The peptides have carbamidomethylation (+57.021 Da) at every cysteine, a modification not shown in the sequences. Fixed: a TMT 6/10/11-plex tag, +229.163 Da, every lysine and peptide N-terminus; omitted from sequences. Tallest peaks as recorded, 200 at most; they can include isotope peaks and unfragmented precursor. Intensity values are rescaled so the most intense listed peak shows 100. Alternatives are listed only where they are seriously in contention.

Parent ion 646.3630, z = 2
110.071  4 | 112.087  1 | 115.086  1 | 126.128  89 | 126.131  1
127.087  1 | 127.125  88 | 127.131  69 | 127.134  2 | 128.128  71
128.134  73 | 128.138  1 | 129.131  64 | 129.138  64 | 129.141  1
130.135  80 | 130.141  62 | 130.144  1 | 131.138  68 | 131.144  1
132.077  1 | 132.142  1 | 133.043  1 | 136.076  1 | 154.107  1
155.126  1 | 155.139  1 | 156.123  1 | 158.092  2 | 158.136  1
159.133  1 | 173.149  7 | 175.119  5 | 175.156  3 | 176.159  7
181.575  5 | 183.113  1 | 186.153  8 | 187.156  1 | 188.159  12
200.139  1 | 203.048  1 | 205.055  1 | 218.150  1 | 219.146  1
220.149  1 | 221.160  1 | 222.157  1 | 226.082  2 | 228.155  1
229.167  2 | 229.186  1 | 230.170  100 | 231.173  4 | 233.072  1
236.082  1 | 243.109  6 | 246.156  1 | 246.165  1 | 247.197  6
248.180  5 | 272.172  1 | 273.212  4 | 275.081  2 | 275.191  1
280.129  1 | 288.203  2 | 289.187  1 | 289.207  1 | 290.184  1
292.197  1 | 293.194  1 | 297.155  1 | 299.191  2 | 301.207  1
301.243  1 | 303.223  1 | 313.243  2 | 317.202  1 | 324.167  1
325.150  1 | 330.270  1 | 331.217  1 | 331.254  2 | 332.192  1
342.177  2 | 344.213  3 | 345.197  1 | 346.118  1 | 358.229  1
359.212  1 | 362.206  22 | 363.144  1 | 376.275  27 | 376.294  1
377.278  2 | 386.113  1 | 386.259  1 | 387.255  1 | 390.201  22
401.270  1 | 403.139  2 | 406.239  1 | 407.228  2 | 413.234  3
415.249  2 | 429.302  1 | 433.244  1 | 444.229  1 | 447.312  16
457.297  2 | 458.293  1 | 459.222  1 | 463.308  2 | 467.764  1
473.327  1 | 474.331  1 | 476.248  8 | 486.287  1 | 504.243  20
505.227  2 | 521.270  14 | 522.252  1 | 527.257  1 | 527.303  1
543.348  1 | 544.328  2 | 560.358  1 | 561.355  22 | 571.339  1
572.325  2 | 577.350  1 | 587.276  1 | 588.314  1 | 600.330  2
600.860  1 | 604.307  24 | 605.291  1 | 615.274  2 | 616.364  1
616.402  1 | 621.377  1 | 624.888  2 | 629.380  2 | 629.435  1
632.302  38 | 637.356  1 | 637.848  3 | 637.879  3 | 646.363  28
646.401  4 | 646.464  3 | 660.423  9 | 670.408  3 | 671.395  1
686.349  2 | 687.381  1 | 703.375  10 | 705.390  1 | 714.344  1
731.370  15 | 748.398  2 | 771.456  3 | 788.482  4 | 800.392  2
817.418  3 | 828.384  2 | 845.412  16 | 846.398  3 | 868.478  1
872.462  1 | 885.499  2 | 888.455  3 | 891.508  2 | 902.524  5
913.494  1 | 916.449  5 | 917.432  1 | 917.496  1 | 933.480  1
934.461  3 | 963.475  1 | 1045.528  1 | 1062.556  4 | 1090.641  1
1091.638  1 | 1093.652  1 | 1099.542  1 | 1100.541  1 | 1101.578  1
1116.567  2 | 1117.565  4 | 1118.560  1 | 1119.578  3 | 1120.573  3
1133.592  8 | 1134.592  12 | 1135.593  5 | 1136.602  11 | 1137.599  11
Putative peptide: CNQVNAK
Confidence: 0.99
Molecular formula: C48[13C]8H96N14[15N]2O16S
Calculated monoisotopic mass: 1290.7120 Da
Precursor error: -0.4 ppm
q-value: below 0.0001
Source protein: Superkiller complex protein 3 (Skic3, F8VPK0)
Organism: Mus musculus
Residues the ladder does not order: none
Ion assignments:
376.275  y1
447.312  y2
561.355  y3
660.423  y4
788.482  y5
902.524  y6
390.201  b1
504.243  b2
632.302  b3
731.370  b4
845.412  b5
916.449  b6
429.302  y2-H2O
543.348  y3-H2O
544.328  y3-NH3
771.456  y5-NH3
885.499  y6-NH3
615.274  b3-NH3
714.344  b4-NH3
828.384  b5-NH3
362.206  a1
476.248  a2
604.307  a3
703.375  a4
817.418  a5
888.455  a6
637.356  prec-H2O 2+
637.848  prec-NH3 2+
646.363  prec 2+
243.109  internal NQ
342.177  internal NQV
133.043  imm C(cam)
230.170  tag ion
126.128  reporter ion
126.131  reporter ion
127.125  reporter ion
127.131  reporter ion
127.134  reporter ion
128.128  reporter ion
128.134  reporter ion
128.138  reporter ion
129.131  reporter ion
129.138  reporter ion
129.141  reporter ion
130.135  reporter ion
130.141  reporter ion
130.144  reporter ion
131.138  reporter ion
131.144  reporter ion
132.142  reporter ion 13C
231.173  tag ion 13C
377.278  y1 13C

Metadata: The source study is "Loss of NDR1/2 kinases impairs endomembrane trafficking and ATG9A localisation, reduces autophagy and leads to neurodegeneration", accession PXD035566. Sample species: Mus musculus. The study asks how loss of the kinases NDR1 and NDR2 in neurons affects brain proteostasis, endocytosis and autophagy. Hippocampi from five neuron-specific Ndr1/2 double knockout mice and five control littermates at postnatal day 20 were TMT 10-plex labelled and analysed for total proteome and phosphoproteome. Only two runs are deposited: one high-pH fraction of the total proteome acquired with two fragmentation methods. Protease: trypsin. Mass spectrometer Orbitrap Eclipse, fragmentation HCD.